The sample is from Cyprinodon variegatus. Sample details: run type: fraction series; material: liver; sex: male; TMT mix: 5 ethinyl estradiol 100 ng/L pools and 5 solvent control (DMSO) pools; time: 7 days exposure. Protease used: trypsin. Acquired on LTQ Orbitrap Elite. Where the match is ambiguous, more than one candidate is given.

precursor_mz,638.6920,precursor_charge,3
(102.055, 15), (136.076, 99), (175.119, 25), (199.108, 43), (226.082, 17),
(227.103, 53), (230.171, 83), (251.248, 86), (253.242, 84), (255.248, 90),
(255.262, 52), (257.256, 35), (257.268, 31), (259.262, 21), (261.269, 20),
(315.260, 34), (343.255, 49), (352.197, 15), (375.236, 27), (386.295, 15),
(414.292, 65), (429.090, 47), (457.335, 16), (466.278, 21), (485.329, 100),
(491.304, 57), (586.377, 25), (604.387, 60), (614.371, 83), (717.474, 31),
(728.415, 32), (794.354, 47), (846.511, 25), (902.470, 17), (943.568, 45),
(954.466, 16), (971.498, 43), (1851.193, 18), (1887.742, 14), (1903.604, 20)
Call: [TMT6plex]-LAAENQDPEIIK[TMT6plex]D
Confidence: 99%
Mods: a TMT 6/10/11-plex tag on the N-terminus and a TMT 6/10/11-plex tag on K12; Explained intensity: 53%; Backbone bonds with an ion: 10 of 12; From protein: Cytochrome c oxidase assembly protein COX14 homolog (A0A3Q2ECL0); Taxon: Cyprinodon variegatus; Order not fixed by the main ion series: Q6-D7, K12-D13
Identified fragments:
* 485.329 = b3
* 230.171 = intact tag
* 614.371 = b4
* 414.292 = b2
* 604.387 = y3
* 491.304 = y2
* 227.103 = internal PE
* 343.255 = b1
* 943.568 = y6
* 971.498 = b7
* 199.108 = internal PE-CO
* 315.260 = a1
* 728.415 = b5
* 717.474 = y4
* 586.377 = y3-H2O
* 846.511 = y5
* 457.335 = a3
* 954.466 = b7-NH3
* 102.055 = Imm-E
* 386.295 = a2